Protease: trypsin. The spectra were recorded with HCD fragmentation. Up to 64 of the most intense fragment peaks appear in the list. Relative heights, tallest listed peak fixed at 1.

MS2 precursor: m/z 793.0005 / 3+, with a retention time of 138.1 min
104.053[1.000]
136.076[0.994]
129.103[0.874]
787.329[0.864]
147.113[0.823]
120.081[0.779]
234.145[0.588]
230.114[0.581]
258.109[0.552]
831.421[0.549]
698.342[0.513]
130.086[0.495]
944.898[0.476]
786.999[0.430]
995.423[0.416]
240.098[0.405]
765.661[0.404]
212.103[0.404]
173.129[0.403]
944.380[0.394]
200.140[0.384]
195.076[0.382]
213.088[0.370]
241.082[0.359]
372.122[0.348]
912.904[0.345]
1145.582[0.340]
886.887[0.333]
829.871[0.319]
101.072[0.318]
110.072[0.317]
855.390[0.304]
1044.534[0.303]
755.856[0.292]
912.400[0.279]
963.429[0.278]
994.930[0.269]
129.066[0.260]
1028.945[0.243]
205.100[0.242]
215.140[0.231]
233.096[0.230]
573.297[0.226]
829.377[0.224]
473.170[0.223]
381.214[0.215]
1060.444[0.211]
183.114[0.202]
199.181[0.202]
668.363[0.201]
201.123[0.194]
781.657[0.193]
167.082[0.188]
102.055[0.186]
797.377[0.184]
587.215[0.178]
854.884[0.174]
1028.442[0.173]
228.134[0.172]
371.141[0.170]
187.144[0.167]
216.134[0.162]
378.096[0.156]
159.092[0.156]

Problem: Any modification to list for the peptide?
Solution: Yes, namely oxidation on M7.

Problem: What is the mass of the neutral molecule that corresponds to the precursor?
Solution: Take the m/z, subtract 1.00728, multiply what remains by 3, and you get 2375.980 Da.

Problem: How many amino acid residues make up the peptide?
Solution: 19 residues in total.

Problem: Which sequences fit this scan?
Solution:
1. QEMTDDM[Oxidation]DSYTNVYRMFSK: 0.99

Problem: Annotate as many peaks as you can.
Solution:
101.07 a1
102.06 E immonium
104.05 M immonium
120.08 F immonium
129.10 y1-18
130.09 y1-17
136.08 Y immonium
147.11 y1
205.10 int. MT-28
216.13 y2-18
230.11 a2
233.10 int. MT
234.15 y2
240.10 b2-18
241.08 b2-17
258.11 b2
371.14 b3-18
372.12 b3-17
378.10 int. DDM[Oxidation]
381.21 y3
473.17 b4-17
573.30 y9(2+)
587.22 b5-18
668.36 y5
698.34 y11(2+)
755.86 y12(2+)
787.00 precursor-18(3+)
787.33 precursor-17(3+)
797.38 y13-64(2+)
829.38 y13(2+)
831.42 y6
854.88 y14-64(2+)
855.39 y14-64(2+) iso1
886.89 y14(2+)
994.93 y16(2+)
1028.44 y17-64(2+)
1028.95 y17-64(2+) iso1
1044.53 y8
1060.44 y17(2+)
1145.58 y9